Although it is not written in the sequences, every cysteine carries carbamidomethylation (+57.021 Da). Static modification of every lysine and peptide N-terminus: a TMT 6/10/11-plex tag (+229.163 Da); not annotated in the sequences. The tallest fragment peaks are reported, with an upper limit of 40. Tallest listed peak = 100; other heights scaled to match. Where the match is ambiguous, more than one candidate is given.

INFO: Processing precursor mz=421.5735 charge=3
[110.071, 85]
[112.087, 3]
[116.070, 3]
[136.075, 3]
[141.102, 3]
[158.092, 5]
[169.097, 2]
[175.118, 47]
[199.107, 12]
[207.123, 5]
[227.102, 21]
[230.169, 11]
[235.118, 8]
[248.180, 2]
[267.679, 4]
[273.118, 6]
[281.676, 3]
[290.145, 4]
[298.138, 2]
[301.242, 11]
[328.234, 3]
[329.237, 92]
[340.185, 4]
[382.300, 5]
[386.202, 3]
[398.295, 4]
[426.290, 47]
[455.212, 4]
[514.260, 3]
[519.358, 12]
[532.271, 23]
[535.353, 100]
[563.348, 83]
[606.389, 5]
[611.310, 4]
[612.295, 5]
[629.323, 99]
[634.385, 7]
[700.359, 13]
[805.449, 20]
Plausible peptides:
1. VPHAPEIDR (secure)
Modifications: only the fixed ones
Formula: C53[13C]4H92N15[15N]O16
Precursor mass error: +0.4 ppm
Intensity explained: 93%
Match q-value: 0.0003
Precursor neutral mass: 1261.699 Da
Order taken from the database: E6-I7
What each peak is:
[110.071, 85] = H immonium
[112.087, 3] = R-NH3 immonium
[116.070, 3] = unknown
[136.075, 3] = unknown
[141.102, 3] = internal-AP-CO
[158.092, 5] = y1-NH3
[169.097, 2] = internal-AP
[175.118, 47] = y1
[199.107, 12] = internal-PE-CO
[207.123, 5] = internal-PH-CO
[227.102, 21] = internal-PE
[230.169, 11] = cleaved tag
[235.118, 8] = internal-PH
[248.180, 2] = unknown
[267.679, 4] = unknown
[273.118, 6] = y2-NH3
[281.676, 3] = unknown
[290.145, 4] = y2
[298.138, 2] = internal-APE
[301.242, 11] = a1
[328.234, 3] = unknown
[329.237, 92] = b1
[340.185, 4] = internal-PEI
[382.300, 5] = unknown
[386.202, 3] = y3-NH3
[398.295, 4] = a2
[426.290, 47] = b2
[455.212, 4] = internal-PEID
[514.260, 3] = y4-H2O
[519.358, 12] = unknown
[532.271, 23] = y4
[535.353, 100] = a3
[563.348, 83] = b3
[606.389, 5] = a4
[611.310, 4] = y5-H2O
[612.295, 5] = y5-NH3
[629.323, 99] = y5
[634.385, 7] = b4
[700.359, 13] = y6
[805.449, 20] = unknown

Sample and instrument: Source species: Nematostella vectensis. The sample: material: decellularized mesoglea (extracellular matrix). Protease used: trypsin. Mass spectrometer used: Q Exactive.